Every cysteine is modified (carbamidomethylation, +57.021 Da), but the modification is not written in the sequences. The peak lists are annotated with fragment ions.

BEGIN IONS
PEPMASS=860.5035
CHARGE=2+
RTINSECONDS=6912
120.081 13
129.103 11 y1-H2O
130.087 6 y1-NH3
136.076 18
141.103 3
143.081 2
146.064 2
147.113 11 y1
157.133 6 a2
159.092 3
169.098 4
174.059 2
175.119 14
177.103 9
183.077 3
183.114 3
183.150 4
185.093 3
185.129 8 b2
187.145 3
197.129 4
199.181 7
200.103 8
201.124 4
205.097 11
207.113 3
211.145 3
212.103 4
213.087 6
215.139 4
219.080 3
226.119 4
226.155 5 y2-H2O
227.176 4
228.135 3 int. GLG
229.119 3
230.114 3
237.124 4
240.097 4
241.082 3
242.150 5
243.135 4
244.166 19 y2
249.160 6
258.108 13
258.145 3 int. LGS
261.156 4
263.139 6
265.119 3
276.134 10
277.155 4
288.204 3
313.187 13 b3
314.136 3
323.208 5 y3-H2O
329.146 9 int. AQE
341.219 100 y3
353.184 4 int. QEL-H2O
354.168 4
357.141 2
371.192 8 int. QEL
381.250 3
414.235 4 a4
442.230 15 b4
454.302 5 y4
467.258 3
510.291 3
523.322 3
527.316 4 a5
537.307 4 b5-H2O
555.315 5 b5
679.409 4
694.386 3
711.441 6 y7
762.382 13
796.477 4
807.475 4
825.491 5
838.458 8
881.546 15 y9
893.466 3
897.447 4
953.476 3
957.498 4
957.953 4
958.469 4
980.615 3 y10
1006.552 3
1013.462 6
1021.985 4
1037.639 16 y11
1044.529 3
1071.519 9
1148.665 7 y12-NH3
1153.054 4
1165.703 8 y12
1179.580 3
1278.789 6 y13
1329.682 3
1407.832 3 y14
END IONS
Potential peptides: {"LAQELQGVGLGSLLPPK": 0.99}
Monoisotopic mass: 1718.9931 Da; Precursor error: -0.4 ppm; Share of listed intensity explained: 48%; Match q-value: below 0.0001; Source protein: Tumor necrosis factor alpha-induced protein 2 (Tnfaip2, Q61333); Protein positions: 332-348; Residues whose order the peaks leave open: L1-A2, G9-L10, G11-L13

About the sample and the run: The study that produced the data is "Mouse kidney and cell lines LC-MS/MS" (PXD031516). The sample analysed here came from Mus musculus. Recorded for this sample: genotype: wild type. Cleavage enzyme: trypsin. MS/MS fragmentation: HCD.